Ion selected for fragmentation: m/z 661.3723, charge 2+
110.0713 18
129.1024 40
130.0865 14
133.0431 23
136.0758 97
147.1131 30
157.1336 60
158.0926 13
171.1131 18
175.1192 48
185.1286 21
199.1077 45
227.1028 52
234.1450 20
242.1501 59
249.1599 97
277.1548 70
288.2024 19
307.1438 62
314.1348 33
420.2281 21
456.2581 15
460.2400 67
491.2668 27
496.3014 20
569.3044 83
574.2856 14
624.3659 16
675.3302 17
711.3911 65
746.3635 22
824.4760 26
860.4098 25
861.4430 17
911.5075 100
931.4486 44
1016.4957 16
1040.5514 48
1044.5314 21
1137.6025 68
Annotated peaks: 175.12 y1, 288.20 y2, 496.30 y4, 711.39 y6, 824.48 y7, 911.51 y8, 456.26 y8++, 1040.55 y9, 1137.60 y10, 569.30 y10++, 185.13 b2, 158.09 y1-NH3, 157.13 a2, 199.11 int(PE-CO), 227.10 int(PE), 314.13 int(PES), 110.07 imm(H)
Possible identities:
* ALPESLSQHALR (fairly high)
PTMs: none; Error: +11.4 ppm; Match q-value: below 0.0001; Neutral mass: 1320.730 Da; Order taken from the database: A1-L2, S7-Q8, H9-A10

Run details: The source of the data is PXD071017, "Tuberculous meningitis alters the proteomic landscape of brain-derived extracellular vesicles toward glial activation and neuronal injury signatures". Sampled organism(s): Oryctolagus cuniculus. Conditions of this sample: material: brain-derived extracellular vesicles. Protease used: trypsin. The data come from Orbitrap Exploris 240.